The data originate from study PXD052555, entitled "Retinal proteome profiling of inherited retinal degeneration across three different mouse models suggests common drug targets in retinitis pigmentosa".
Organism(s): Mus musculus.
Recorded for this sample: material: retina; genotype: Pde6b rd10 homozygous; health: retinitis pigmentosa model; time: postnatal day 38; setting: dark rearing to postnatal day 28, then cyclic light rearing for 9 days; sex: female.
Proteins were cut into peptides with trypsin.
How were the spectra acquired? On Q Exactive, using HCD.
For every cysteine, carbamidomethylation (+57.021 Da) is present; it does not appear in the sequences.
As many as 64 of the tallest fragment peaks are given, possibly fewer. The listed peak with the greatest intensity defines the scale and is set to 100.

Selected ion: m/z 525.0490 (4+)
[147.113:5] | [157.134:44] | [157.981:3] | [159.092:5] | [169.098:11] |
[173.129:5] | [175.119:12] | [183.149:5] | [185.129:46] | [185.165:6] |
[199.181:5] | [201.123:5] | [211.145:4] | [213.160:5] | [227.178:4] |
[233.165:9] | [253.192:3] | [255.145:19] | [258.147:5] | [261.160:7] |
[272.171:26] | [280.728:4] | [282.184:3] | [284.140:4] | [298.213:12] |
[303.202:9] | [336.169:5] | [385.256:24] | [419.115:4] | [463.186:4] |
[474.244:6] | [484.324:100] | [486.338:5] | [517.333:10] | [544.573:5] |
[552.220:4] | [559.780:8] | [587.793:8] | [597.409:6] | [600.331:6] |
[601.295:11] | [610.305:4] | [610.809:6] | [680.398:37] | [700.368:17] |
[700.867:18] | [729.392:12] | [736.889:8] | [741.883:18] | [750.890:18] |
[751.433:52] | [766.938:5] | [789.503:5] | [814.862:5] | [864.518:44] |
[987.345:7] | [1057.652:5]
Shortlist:
1. APLPWQHRIEGNTLVIPR (0.99)
Calculated mass: 2096.1643 Da
Intensity explained: 39%
Backbone bonds with an ion: 9 of 17
Protein's organism: Mus musculus
Measured neutral mass: 2096.167 Da
Assigned peaks: 175.119 (y1), 272.171 (y2), 385.256 (y3), 484.324 (y4), 597.409 (y5), 766.938 (y13 2+), 169.098 (b2), 282.184 (b3), 700.368 (b12 2+), 750.890 (b13 2+), 255.145 (y2-NH3), 741.883 (b13-H2O 2+), 159.092 (immonium W), 700.867 (b12 2+ 13C)